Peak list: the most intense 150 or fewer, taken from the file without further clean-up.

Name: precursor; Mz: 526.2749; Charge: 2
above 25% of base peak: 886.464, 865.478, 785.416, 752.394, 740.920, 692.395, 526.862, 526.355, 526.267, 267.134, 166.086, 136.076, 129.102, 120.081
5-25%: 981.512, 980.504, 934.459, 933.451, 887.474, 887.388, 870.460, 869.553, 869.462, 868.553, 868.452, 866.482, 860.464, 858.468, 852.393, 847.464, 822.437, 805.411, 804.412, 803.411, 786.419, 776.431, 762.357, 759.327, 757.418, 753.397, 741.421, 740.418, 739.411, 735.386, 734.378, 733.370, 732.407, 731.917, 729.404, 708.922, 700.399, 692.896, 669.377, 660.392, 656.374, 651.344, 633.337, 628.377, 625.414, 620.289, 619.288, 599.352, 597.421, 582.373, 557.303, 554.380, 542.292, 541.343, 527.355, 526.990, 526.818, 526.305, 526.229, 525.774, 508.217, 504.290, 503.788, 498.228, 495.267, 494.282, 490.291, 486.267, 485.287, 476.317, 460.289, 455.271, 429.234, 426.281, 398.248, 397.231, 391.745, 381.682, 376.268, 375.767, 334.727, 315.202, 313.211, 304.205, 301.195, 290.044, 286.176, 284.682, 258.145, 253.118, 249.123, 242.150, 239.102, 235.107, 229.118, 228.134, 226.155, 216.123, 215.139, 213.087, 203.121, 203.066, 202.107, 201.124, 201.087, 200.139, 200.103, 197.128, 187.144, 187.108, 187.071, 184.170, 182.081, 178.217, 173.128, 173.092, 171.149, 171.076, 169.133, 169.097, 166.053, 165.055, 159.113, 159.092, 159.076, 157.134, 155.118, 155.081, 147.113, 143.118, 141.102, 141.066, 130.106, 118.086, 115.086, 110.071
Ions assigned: 166.09 -> y1+, 267.13 -> y2+, 651.34 -> y5+, 752.39 -> y6+, 865.48 -> y7+, 980.50 -> y8+, 187.07 -> b2+, 557.30 -> b5+, 656.37 -> b6+, 785.42 -> b7+, 886.46 -> b8+, 249.12 -> y2-H2O+, 633.34 -> y5-H2O+, 847.46 -> y7-H2O+, 868.45 -> b8-H2O+, 159.08 -> a2+, 628.38 -> a6+, 757.42 -> a7+, 858.47 -> a8+, 486.27 -> int(DLTR), 120.08 -> immonium F, 753.40 -> y6+ isotope, 786.42 -> b7+ isotope, 866.48 -> y7+ isotope, 869.46 -> b8-H2O+ isotope, 870.46 -> b8-H2O+ 2nd isotope, 887.47 -> b8+ isotope, 981.51 -> y8+ isotope
Leading candidate: ADLTRVETF
Confidence in the match: very strong, 99%
Other contenders: n/a
Mods: none; Chemical formula: C46H74N12O16; Protein match: Putative postmeiotic segregation increased 2-like protein 2 (PMS2P2, O95744); Precursor neutral mass: 1050.535 Da; Residues the ladder does not order: none

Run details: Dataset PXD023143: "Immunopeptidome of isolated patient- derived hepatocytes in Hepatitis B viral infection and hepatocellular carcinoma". The sample comes from Homo sapiens. Sample conditions: extract: HLA-I bound peptides (immunoprecipitation). Enzyme: none (no digestion step). For these measurements the instrument was Orbitrap Fusion Lumos and fragmentation was done by HCD.